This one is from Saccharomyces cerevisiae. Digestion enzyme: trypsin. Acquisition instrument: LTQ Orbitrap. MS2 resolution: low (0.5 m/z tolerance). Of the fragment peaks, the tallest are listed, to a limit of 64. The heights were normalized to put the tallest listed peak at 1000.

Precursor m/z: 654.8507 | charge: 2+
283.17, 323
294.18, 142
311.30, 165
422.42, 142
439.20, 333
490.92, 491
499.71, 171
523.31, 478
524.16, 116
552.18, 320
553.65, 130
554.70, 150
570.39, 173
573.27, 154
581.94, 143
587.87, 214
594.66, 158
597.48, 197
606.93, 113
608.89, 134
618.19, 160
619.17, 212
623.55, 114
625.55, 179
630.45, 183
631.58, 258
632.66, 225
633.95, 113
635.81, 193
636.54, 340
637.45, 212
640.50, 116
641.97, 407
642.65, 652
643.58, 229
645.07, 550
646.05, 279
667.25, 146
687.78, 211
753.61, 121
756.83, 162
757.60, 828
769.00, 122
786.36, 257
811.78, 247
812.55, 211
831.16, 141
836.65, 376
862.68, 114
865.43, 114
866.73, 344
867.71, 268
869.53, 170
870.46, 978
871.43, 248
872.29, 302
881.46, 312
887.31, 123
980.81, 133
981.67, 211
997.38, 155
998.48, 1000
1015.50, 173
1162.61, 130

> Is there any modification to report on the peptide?
Yes, modified as follows: a heavy SILAC label on K10.

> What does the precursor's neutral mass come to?
1307.687 Da, where the mass equals 2 times (m/z − 1.00728).

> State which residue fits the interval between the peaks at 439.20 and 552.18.
They sit 112.98 apart, and that matches leucine or isoleucine (L/I) (residue mass 113.08).

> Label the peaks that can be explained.
642.65 → y(5)
757.60 → y(6)
870.46 → y(7)
998.48 → y(8)
573.27 → y(9)++
311.30 → b(2)
439.20 → b(3)
552.18 → b(4)
667.25 → b(5)
881.46 → b(7)
283.17 → a(2)
643.58 → y(5) isotope
871.43 → y(7) isotope

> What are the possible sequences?
1) YFQIDLTQFK(+6.02) [99%]

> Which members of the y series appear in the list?
y5, y6, y7, y8 and y9.